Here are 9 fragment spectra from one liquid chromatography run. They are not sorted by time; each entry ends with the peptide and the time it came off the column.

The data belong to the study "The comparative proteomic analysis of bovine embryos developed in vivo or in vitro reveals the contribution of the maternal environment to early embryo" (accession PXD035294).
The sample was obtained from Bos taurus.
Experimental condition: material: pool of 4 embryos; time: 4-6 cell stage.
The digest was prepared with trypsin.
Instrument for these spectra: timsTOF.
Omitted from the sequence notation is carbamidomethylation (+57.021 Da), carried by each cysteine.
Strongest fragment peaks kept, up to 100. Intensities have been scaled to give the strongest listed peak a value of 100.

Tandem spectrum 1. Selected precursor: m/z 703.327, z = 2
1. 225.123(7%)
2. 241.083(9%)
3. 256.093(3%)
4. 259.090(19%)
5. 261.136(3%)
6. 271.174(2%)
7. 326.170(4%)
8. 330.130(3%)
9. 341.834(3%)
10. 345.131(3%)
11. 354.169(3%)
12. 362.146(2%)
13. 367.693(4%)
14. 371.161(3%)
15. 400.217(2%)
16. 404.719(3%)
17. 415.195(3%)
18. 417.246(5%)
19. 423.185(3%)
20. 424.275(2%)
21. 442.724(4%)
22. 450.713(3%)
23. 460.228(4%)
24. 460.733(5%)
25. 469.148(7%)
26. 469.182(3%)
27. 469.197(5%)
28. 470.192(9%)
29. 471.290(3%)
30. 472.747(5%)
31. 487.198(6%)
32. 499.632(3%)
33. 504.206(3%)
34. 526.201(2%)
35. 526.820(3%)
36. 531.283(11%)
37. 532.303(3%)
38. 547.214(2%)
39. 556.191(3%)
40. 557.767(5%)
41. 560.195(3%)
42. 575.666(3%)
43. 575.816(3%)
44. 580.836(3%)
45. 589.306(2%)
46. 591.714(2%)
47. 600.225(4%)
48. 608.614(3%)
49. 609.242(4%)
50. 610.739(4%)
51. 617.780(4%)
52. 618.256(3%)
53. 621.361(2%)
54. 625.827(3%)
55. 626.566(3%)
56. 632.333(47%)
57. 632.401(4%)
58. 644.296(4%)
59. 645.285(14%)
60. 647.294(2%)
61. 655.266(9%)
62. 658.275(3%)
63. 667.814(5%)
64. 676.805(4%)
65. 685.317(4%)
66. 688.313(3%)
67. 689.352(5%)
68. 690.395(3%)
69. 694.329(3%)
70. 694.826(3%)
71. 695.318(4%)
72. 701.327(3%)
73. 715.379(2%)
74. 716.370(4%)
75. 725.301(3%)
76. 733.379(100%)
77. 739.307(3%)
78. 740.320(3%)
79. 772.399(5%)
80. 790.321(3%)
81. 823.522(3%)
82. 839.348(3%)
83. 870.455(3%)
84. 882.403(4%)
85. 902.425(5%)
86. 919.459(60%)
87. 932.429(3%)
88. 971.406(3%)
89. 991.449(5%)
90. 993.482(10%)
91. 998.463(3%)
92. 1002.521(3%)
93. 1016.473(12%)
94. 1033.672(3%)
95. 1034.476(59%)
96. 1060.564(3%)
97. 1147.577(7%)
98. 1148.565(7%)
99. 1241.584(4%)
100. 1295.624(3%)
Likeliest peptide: EEIDWTTNELR, probability 98%
Peak labels:
- 241.083: b2-H2O
- 259.090: b2
- 271.174: y2-NH3
- 354.169: b3-H2O
- 400.217: y3-NH3
- 415.195: int(IDW)
- 417.246: y3
- 460.228: y7(2+)
- 460.733: y7(2+) 13C
- 469.197: b4-H2O
- 487.198: b4
- 504.206: int(DWTT)
- 531.283: y4
- 632.333: y5
- 655.266: b5-H2O
- 694.329: prec-H2O(2+)
- 694.826: prec-NH3(2+)
- 715.379: y6-H2O
- 733.379: y6
- 902.425: y7-NH3
- 919.459: y7
- 971.406: b8-H2O
- 1016.473: y8-H2O
- 1034.476: y8
- 1147.577: y9
RT: 54.2 min

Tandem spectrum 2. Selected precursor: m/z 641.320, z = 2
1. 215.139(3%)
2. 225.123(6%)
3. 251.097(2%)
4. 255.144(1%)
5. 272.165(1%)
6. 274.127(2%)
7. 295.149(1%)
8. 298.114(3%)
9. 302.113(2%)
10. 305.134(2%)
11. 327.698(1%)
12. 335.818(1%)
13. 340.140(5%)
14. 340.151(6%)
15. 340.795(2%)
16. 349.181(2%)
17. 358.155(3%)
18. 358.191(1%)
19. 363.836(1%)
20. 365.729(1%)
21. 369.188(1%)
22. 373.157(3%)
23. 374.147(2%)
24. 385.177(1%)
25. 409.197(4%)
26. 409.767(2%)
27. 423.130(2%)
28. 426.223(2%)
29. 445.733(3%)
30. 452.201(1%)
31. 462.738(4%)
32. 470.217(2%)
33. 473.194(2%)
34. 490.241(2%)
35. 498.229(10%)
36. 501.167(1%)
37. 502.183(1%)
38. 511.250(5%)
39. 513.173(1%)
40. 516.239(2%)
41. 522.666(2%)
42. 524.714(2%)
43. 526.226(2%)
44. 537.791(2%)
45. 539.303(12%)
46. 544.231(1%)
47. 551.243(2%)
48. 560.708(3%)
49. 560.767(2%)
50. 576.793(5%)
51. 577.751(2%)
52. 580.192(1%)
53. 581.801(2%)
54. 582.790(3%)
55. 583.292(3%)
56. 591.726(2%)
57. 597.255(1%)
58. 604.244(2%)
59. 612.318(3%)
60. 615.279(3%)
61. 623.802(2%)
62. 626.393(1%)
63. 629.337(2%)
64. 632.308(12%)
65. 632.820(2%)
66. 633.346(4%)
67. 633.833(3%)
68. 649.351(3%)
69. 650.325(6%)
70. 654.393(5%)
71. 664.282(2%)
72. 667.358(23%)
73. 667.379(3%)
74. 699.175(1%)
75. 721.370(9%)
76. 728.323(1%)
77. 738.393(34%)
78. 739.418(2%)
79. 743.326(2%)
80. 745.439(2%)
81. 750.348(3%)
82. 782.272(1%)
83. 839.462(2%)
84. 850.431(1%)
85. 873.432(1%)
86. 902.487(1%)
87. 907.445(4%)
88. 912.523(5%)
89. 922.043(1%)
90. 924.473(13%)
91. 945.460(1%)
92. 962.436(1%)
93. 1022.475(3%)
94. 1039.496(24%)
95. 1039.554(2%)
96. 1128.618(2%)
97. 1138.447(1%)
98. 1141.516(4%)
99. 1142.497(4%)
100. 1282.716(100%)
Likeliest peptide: EIDWAQLNHR, probability 99%
Peak labels:
- 215.139: a2
- 225.123: b2-H2O
- 295.149: y2-NH3
- 302.113: int(DW)
- 340.151: b3-H2O
- 358.155: b3
- 409.197: y3-NH3
- 426.223: y3
- 462.738: y7(2+)
- 511.250: y8-H2O(2+)
- 516.239: a4
- 526.226: b4-H2O
- 539.303: y4
- 544.231: b4
- 576.793: y9(2+)
- 597.255: b5-H2O
- 615.279: b5
- 632.308: prec-H2O(2+)
- 650.325: y5-NH3
- 667.358: y5
- 721.370: y6-NH3
- 738.393: y6
- 743.326: b6
- 907.445: y7-NH3
- 924.473: y7
- 1022.475: y8-NH3
- 1039.496: y8
RT: 39.1 min

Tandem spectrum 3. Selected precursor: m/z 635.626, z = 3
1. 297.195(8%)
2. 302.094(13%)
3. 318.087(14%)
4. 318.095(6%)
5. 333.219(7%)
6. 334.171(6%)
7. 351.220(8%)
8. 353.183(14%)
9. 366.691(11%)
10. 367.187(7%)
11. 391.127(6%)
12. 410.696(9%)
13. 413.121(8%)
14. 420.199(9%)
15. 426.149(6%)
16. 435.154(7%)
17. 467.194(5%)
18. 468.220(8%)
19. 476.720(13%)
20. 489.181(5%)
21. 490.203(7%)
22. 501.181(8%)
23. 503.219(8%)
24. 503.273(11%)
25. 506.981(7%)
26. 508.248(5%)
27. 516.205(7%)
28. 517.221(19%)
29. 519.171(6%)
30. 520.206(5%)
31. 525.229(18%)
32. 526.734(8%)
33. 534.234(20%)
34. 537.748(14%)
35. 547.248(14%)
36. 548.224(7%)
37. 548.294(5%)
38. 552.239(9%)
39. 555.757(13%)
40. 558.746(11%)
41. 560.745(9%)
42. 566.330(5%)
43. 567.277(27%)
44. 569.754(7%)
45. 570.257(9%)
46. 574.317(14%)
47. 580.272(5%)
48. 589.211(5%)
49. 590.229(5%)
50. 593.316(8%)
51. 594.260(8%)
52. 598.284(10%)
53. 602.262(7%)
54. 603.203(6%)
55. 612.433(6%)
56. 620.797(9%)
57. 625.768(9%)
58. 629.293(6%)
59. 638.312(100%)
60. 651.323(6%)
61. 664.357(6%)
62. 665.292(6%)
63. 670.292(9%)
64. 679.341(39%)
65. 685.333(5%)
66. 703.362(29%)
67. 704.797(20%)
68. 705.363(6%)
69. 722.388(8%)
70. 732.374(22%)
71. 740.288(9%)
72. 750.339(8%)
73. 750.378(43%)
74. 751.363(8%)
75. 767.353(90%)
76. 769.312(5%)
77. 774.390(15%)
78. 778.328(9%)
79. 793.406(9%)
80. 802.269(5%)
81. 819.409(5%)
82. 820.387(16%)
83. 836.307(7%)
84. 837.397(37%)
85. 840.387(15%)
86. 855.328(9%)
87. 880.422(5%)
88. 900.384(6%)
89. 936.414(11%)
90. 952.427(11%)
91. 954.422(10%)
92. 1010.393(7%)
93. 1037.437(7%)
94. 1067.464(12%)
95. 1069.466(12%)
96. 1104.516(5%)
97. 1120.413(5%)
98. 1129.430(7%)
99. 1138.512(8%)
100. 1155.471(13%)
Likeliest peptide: LVHQNSASDDAEASM[Oxidation]VSK, probability 99%
Peak labels:
- 302.094: int(DDA)
- 333.219: y3
- 366.691: b7-H2O(2+)
- 367.187: b7-NH3(2+)
- 410.696: b8-NH3(2+)
- 435.154: int(EASM[Oxidation])
- 467.194: int(HQNS)
- 468.220: b9-NH3(2+)
- 476.720: b9(2+)
- 525.229: b10-H2O(2+)
- 534.234: b10(2+)
- 560.745: b11-H2O(2+)
- 567.277: y5
- 569.754: b11(2+)
- 570.257: b11(2+) 13C
- 574.317: b5-H2O
- 625.768: b12-NH3(2+)
- 638.312: y6
- 679.341: b6
- 704.797: b14-NH3(2+)
- 722.388: a7
- 732.374: b7-H2O
- 750.339: y7-NH3
- 750.378: b7
- 767.353: y7
- 769.312: y15-H2O(2+)
- 774.390: y8-CH4SO
- 778.328: y15(2+)
- 819.409: b8-H2O
- 820.387: b8-NH3
- 837.397: b8
- 952.427: b9
- 1067.464: b10
- 1138.512: b11
- 1155.471: y11
RT: 11.9 min

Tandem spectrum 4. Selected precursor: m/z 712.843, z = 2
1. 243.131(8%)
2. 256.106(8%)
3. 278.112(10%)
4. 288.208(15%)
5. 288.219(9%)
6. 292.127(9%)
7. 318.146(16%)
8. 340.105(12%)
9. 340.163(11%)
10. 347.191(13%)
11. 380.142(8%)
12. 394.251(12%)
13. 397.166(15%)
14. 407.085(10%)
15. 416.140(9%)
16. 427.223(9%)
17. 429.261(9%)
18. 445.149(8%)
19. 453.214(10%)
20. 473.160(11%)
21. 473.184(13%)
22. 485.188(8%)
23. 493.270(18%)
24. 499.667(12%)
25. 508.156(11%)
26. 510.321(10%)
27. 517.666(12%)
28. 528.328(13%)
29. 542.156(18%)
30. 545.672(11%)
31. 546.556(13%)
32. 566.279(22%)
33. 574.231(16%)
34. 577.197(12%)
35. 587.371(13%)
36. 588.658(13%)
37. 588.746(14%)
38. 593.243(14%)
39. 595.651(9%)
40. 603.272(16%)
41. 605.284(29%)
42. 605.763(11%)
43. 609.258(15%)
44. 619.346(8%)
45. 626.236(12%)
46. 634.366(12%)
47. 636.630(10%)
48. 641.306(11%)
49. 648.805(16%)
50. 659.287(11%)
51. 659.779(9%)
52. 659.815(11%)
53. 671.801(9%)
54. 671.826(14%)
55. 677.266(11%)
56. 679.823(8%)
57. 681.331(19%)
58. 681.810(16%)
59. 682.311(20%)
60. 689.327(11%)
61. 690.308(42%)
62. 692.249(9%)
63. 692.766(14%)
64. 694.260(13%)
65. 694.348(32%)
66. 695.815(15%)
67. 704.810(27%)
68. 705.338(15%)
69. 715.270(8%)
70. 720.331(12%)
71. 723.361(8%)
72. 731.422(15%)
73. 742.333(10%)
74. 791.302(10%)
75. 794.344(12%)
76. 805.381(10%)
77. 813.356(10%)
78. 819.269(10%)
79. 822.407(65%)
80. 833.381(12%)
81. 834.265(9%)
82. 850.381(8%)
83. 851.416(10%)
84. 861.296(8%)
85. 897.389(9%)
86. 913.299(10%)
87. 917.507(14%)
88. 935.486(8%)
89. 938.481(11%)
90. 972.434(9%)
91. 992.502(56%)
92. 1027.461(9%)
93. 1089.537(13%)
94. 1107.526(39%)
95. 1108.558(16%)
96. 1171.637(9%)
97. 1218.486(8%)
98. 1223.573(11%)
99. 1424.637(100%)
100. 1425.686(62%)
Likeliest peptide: M[Oxidation]GLDGLQQDYIR, probability 99%
Peak labels:
- 288.208: y2
- 318.146: b3
- 566.279: y4
- 603.272: b6
- 694.348: y5
- 805.381: y6-NH3
- 822.407: y6
- 935.486: y7
- 992.502: y8
- 1089.537: y9-H2O
- 1107.526: y9
RT: 53.5 min

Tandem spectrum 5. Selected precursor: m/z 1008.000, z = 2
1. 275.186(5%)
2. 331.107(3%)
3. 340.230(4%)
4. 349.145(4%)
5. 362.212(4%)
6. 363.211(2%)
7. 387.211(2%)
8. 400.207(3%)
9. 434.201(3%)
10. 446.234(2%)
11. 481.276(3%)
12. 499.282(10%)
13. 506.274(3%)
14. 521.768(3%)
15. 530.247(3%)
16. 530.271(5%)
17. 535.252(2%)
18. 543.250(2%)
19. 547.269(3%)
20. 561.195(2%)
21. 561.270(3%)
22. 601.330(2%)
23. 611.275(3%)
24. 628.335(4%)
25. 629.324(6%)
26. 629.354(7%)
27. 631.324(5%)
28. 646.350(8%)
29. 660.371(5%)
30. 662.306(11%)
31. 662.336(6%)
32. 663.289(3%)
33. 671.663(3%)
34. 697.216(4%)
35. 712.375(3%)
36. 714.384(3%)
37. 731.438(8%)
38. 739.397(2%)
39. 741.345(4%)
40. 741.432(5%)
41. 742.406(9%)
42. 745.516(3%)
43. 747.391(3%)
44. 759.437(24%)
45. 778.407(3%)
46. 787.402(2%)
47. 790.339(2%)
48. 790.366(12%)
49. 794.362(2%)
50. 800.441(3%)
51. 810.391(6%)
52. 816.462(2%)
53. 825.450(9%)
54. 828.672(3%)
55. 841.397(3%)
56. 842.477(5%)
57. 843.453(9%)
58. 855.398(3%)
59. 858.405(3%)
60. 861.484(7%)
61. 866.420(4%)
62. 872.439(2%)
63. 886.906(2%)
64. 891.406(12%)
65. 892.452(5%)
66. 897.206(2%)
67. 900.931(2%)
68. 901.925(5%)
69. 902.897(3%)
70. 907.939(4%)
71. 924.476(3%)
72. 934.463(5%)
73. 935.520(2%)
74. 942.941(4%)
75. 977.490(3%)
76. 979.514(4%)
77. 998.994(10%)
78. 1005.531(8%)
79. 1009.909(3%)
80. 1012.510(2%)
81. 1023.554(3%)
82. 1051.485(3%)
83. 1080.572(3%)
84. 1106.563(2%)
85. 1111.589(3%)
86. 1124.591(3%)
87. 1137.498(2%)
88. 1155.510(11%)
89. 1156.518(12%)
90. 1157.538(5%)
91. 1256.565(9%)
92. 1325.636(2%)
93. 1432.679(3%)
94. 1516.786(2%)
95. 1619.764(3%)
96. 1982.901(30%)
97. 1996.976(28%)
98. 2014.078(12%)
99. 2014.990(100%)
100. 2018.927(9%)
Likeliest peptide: IVANTFITYTTQTDGDVR, probability 99%
Peak labels:
- 434.201: int(ANTF)
- 446.234: y4
- 481.276: b5-H2O
- 499.282: b5
- 543.250: y5-H2O
- 561.270: y5
- 628.335: b6-H2O
- 629.324: b6-NH3
- 646.350: b6
- 662.306: y6
- 731.438: a7
- 741.432: b7-H2O
- 742.406: b7-NH3
- 759.437: b7
- 790.366: y7
- 842.477: b8-H2O
- 843.453: b8-NH3
- 866.420: y15(2+)
- 891.406: y8
- 901.925: y16(2+)
- 942.941: y17-NH3(2+)
- 998.994: prec-H2O(2+)
- 1005.531: b9-H2O
- 1023.554: b9
- 1106.563: b10-H2O
- 1124.591: b10
- 1137.498: y10-H2O
- 1155.510: y10
- 1156.518: y10 13C
- 1256.565: y11
- 2014.990: prec
RT: 65.0 min

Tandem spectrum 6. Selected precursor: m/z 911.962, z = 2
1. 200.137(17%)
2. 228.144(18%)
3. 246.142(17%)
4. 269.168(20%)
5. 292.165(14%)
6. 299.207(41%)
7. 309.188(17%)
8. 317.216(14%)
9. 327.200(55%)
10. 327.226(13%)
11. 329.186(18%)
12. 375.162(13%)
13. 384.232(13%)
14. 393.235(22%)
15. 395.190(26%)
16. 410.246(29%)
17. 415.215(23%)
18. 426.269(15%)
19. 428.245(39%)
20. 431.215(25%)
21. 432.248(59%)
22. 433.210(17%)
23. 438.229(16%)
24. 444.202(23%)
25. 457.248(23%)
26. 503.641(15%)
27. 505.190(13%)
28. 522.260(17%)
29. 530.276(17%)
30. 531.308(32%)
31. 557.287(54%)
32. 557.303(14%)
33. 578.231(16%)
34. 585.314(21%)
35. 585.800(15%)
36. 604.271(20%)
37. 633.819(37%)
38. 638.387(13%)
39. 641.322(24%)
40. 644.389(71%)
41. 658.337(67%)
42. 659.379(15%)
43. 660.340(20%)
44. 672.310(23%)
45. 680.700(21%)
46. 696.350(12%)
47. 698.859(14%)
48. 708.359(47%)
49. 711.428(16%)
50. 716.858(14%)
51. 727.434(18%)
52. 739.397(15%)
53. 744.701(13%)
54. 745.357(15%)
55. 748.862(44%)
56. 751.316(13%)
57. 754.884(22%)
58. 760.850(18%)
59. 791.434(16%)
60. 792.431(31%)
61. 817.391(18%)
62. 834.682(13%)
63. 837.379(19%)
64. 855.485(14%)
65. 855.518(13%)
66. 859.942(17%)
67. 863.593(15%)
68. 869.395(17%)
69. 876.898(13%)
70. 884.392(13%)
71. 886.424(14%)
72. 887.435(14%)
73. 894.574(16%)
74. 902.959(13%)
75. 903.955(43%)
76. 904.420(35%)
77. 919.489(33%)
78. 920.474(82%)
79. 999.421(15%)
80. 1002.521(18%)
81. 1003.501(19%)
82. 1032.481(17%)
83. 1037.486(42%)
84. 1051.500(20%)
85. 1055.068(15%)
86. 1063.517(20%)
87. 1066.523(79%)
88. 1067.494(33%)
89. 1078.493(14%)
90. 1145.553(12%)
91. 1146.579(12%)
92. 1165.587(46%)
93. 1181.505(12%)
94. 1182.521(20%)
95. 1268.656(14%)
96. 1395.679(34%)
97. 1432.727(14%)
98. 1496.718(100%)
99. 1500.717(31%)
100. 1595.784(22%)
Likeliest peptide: NLVTETVM[Oxidation]QM[Oxidation]LVDVAK, probability 99%
Peak labels:
- 200.137: a2
- 299.207: a3
- 309.188: b3-H2O
- 317.216: y3
- 327.200: b3
- 415.215: y4-NH3
- 428.245: b4
- 432.248: y4
- 531.308: y5
- 557.287: b5
- 633.819: y11(2+)
- 644.389: y6
- 658.337: b6
- 739.397: b7-H2O
- 748.862: y13(2+)
- 791.434: y7
- 855.485: y8-CH4SO
- 886.424: b8-H2O
- 887.435: b8-H2O 13C
- 902.959: prec-H2O(2+)
- 919.489: y8
- 1002.521: y9-CH4SO
- 1032.481: b9
- 1066.523: y9
- 1165.587: y10
- 1395.679: y12
- 1432.727: y13-CH4SO
- 1496.718: y13
- 1595.784: y14
RT: 76.4 min

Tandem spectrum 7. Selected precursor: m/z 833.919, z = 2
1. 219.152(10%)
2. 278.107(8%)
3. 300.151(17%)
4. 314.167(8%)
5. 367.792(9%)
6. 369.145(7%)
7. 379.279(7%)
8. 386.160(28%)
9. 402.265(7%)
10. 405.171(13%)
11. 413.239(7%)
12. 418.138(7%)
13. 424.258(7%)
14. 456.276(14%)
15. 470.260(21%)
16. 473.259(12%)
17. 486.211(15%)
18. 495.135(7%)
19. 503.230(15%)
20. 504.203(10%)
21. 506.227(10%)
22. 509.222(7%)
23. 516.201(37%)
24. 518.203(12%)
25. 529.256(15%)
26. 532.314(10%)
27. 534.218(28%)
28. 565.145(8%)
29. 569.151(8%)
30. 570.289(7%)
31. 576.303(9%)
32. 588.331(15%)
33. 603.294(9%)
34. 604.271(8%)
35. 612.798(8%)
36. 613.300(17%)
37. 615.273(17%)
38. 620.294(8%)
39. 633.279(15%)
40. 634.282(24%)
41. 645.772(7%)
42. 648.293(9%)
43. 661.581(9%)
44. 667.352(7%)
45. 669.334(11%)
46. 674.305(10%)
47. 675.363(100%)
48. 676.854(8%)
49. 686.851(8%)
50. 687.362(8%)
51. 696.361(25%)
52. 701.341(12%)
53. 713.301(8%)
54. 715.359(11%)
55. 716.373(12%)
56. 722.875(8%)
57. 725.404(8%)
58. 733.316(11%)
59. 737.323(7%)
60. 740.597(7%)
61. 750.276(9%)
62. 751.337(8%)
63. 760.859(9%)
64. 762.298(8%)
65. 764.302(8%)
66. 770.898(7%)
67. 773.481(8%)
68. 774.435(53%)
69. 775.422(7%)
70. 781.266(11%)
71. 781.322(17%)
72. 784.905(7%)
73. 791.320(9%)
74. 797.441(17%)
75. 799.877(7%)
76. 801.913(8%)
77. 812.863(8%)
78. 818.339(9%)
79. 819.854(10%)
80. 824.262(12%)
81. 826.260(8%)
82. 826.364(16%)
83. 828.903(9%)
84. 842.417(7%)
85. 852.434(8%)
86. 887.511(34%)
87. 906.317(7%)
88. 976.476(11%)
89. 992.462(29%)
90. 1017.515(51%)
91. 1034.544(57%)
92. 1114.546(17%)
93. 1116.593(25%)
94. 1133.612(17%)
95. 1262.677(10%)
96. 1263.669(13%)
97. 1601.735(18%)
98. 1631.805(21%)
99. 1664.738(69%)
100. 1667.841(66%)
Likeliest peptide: EFQEVM[Oxidation]LVSGELAAK, probability 99%
Peak labels:
- 300.151: int(GEL)
- 314.167: int(ELA)
- 402.265: y4
- 405.171: b3
- 516.201: b4-H2O
- 534.218: b4
- 588.331: y6
- 615.273: b5-H2O
- 633.279: b5
- 675.363: y7
- 686.851: y13-H2O(2+)
- 687.362: y13-NH3(2+)
- 762.298: b6-H2O
- 774.435: y8
- 801.913: prec-CH4SO(2+)
- 887.511: y9
- 992.462: b8
- 1017.515: y10-NH3
- 1034.544: y10
- 1116.593: y11-NH3
- 1133.612: y11
- 1262.677: y12
- 1263.669: y12 13C
RT: 67.9 min

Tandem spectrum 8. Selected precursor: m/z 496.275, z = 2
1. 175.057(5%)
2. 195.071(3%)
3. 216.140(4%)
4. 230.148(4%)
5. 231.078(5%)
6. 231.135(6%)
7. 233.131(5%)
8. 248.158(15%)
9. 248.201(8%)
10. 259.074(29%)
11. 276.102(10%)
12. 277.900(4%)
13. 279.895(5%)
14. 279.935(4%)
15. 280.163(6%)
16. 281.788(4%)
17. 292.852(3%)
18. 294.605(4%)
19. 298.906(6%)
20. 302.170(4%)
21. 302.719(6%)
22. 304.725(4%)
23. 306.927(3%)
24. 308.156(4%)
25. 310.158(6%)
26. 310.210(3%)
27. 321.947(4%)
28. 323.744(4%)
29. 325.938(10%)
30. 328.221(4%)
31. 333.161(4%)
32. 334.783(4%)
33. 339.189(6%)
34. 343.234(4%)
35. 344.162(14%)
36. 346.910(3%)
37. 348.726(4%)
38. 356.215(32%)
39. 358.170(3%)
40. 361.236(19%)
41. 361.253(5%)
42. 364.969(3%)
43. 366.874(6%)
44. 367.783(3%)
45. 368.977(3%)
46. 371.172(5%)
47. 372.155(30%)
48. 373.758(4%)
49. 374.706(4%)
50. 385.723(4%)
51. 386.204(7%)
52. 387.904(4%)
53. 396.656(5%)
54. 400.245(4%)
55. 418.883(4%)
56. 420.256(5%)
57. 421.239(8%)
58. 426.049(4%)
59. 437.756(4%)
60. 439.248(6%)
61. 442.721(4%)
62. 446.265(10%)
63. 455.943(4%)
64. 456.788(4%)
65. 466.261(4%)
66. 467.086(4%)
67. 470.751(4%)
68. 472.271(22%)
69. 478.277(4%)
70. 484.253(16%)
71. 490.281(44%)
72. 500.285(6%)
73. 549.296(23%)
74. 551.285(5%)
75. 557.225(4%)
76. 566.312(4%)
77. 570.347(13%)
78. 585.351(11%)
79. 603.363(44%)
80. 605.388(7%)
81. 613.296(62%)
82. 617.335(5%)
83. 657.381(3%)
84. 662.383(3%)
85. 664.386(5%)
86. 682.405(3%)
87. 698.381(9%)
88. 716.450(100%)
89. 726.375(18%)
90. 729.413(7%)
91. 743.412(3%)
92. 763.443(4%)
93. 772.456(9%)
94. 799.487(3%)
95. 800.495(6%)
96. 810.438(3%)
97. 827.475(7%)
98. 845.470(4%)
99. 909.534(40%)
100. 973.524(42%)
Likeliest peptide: QM[Oxidation]LLELTK, probability 99%
Peak labels:
- 230.148: y2-H2O
- 231.135: y2-NH3
- 248.158: y2
- 259.074: b2-NH3
- 276.102: b2
- 343.234: y3-H2O
- 356.215: int(LLE)
- 361.236: y3
- 371.172: b3-H2O
- 372.155: b3-NH3
- 472.271: y4-H2O
- 484.253: b4-H2O
- 490.281: y4
- 585.351: y5-H2O
- 603.363: y5
- 613.296: b5-H2O
- 716.450: y6
- 726.375: b6-H2O
- 799.487: y7-CH4SO
- 845.470: y7-H2O
RT: 38.6 min

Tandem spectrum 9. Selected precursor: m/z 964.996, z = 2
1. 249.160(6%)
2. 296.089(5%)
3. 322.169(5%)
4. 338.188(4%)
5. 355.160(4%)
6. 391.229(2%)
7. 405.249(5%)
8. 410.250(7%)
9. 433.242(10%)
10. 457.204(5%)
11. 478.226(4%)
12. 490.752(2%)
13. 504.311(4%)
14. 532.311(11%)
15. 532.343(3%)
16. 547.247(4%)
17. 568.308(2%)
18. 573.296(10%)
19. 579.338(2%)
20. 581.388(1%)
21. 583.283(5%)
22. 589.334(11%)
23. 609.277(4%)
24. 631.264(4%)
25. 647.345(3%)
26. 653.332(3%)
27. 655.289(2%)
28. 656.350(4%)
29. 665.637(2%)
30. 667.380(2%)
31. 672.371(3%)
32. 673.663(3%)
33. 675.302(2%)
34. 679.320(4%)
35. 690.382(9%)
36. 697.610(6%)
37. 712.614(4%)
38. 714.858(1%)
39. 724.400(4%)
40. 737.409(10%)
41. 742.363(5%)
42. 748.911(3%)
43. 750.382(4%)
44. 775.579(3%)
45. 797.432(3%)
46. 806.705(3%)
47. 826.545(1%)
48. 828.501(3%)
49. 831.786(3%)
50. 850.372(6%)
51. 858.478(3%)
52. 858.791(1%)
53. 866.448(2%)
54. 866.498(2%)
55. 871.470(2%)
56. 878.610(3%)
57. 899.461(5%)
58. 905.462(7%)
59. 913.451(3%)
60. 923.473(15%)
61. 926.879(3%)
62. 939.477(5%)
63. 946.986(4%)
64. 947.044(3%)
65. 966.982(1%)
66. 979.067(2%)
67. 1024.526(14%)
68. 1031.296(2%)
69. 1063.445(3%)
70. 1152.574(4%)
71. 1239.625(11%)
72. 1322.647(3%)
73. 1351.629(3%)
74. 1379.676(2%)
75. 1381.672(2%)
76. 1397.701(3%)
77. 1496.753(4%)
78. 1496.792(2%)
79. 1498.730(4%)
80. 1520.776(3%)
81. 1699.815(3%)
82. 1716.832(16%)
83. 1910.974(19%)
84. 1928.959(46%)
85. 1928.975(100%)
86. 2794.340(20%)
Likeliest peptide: IVGYVGTSQTGEASGIYVK, probability 99%
Peak labels:
- 391.229: y3-H2O
- 405.249: a4
- 433.242: b4
- 532.311: b5
- 589.334: b6
- 672.371: b7-H2O
- 690.382: b7
- 737.409: y7
- 866.448: y8
- 899.461: y18-H2O(2+)
- 905.462: b9
- 923.473: y9
- 1024.526: y10
- 1152.574: y11
- 1239.625: y12
- 1322.647: y13-H2O
- 1379.676: y14-H2O
- 1397.701: y14
- 1496.753: y15
- 1520.776: b16
- 1699.815: y17-NH3
- 1716.832: y17
- 1928.975: prec
RT: 52.9 min